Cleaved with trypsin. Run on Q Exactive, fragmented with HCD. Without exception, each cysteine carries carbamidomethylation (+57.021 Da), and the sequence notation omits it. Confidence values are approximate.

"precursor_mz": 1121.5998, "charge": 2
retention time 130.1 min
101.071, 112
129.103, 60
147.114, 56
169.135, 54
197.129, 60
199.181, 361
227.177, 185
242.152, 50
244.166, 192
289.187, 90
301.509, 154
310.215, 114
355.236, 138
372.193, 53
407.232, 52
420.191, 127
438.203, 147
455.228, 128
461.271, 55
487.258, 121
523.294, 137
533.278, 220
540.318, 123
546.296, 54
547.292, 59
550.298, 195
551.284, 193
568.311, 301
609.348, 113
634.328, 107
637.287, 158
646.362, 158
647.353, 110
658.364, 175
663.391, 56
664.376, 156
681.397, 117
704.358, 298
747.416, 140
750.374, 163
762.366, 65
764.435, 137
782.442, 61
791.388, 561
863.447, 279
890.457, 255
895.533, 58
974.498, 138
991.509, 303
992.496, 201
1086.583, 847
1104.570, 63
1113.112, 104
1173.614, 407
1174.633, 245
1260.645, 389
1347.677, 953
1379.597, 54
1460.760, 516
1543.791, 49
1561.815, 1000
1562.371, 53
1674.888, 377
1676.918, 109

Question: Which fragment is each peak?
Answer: 147.114 = y1, 289.187 = y3, 546.296 = y5, 704.358 = y7, 791.388 = y8, 890.457 = y9, 1086.583 = y11, 1173.614 = y12, 1260.645 = y13, 1347.677 = y14, 1460.760 = y15, 1561.815 = y16, 1674.888 = y17, 372.193 = b4, 568.311 = b6, 681.397 = b7, 782.442 = b8, 895.533 = b9, 129.103 = y1-H2O, 1543.791 = y16-H2O, 550.298 = b6-H2O, 551.284 = b6-NH3, 663.391 = b7-H2O, 664.376 = b7-NH3, 764.435 = b8-H2O, 540.318 = a6, 169.135 = int(PV-CO), 197.129 = int(PV), 310.215 = int(PVL), 101.071 = Imm-Q

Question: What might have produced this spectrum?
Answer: ISNGPVLTLSSSPVVSGTQEAAK
Estimated confidence: confident

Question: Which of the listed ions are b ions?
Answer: b4, b6, b7, b8 and b9.